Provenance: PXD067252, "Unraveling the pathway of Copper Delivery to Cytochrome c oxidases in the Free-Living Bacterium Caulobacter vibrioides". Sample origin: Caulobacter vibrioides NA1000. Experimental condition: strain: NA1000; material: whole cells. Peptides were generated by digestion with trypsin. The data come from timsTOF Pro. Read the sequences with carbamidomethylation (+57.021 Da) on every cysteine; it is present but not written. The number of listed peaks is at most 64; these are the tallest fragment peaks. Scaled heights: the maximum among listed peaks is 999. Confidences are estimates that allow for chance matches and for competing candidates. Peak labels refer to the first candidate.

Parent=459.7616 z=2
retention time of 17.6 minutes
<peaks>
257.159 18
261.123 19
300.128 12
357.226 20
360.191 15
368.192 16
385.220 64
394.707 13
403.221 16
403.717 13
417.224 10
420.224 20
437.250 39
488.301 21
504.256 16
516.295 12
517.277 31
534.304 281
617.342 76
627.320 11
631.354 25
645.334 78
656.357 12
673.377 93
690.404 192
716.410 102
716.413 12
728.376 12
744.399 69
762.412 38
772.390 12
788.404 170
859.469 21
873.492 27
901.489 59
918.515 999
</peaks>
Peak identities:
ion	m/z
y3 +YVR	437.250
y4 +P	534.304
y5 +R	690.404
y6++ +D	403.221
b3 +LDR	385.220
b5 +PY	645.334
b6 +V	744.399
y2-NH3	257.159
y3-NH3	420.224
y4-H2O	516.295
y4-NH3	517.277
y5-NH3	673.377
y6-NH3	788.404
y6-NH3++	394.707
b3-NH3	368.192
b5-H2O	627.320
a3	357.226
a5	617.342
a6	716.410
prec	918.515
PY internal	261.123
PYV internal	360.191
RPY internal	417.224
Suggested sequence: LDRPYVR
Match confidence: 99%
Modifications: none | Formula: C41H67N13O11 | Error: +0.4 ppm | Backbone bonds with an ion: 6 of 6 | Source protein: NADH-quinone oxidoreductase (nuoG, A0A0H3C8S6) | Taxon: Caulobacter vibrioides | Order not shown by the fragments: none